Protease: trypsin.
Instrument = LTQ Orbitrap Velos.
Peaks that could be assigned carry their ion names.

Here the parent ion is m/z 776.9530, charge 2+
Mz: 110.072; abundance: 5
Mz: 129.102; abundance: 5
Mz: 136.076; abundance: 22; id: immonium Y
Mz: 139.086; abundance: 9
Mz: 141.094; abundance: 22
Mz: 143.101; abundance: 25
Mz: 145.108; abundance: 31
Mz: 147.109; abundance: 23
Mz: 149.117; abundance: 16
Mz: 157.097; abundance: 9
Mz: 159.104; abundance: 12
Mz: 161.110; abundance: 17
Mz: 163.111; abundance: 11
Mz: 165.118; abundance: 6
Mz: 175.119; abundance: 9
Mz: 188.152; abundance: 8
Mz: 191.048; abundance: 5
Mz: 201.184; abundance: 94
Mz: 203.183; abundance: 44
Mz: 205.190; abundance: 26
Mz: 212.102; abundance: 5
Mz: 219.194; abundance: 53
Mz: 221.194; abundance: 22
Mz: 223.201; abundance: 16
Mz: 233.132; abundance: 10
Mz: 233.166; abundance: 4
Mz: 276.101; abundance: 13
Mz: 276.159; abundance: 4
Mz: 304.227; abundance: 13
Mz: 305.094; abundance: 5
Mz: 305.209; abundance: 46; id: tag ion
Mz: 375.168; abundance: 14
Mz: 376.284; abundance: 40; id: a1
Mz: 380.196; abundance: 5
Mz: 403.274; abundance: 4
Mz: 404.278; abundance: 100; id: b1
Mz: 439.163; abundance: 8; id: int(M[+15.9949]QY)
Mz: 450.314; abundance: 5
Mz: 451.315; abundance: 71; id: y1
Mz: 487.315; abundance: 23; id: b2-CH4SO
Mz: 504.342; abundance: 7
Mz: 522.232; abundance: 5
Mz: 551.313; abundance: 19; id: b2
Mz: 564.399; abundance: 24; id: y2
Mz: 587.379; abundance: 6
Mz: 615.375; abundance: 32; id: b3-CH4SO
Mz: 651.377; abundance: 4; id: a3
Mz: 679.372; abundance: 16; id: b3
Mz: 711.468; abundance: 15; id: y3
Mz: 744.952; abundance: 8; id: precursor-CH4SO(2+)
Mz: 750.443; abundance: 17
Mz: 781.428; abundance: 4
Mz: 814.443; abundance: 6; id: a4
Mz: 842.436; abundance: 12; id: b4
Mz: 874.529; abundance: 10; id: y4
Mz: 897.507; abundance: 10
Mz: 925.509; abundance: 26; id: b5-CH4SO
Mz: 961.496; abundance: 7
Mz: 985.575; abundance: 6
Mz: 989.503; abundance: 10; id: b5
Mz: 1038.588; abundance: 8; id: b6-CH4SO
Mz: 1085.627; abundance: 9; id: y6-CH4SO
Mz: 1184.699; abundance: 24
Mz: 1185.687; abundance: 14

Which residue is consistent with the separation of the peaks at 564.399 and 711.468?
Gap: 147.069 | Match: phenylalanine (F) | Residue mass: 147.068

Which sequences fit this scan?
[+304.2054]-VM[+15.9949]QYFIK[+304.2054] (confident, 99%)

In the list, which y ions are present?
y1, y2, y3 and y4.

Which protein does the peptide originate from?
BiP (Q41074), residues 264 to 270.

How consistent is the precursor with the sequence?
Compared with the calculated m/z (776.9545), the error amounts to -1.9 ppm.